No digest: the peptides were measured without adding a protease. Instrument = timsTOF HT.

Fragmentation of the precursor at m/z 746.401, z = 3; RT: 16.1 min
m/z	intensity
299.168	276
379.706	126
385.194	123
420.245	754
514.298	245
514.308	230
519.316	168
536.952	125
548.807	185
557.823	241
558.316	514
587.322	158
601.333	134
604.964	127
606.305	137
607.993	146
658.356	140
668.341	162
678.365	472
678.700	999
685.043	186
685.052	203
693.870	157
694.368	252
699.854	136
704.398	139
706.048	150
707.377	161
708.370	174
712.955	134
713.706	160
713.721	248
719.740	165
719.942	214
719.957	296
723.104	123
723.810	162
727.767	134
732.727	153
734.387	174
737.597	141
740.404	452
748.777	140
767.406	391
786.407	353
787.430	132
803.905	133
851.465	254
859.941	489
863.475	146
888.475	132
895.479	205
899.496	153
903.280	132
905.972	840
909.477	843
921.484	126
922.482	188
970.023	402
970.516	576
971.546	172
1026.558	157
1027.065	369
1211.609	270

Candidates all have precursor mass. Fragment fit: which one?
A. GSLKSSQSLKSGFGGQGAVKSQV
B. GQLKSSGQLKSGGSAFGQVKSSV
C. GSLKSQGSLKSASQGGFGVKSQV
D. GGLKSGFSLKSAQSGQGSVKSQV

B: GQLKSSGQLKSGGSAFGQVKSSV. The counts of b and y ions that match are 2 for A, 19 for B, 2 for C and 3 for D.

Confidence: very high, 99%
Peak identities:
299.168 → b3
385.194 → b8-NH3²⁺
420.245 → y4
514.298 → b5
519.316 → y5
548.807 → b11-H2O²⁺
557.823 → b11²⁺
601.333 → b6
658.356 → b7
693.870 → b15²⁺
694.368 → b15²⁺ isotope
704.398 → y7
740.404 → precursor-H2O³⁺
767.406 → b16²⁺
786.407 → b8
851.465 → y8
859.941 → b18²⁺
899.496 → b9
905.972 → y19²⁺
909.477 → b19²⁺
922.482 → y9
970.023 → y20²⁺
1026.558 → y21²⁺
1027.065 → y21²⁺ isotope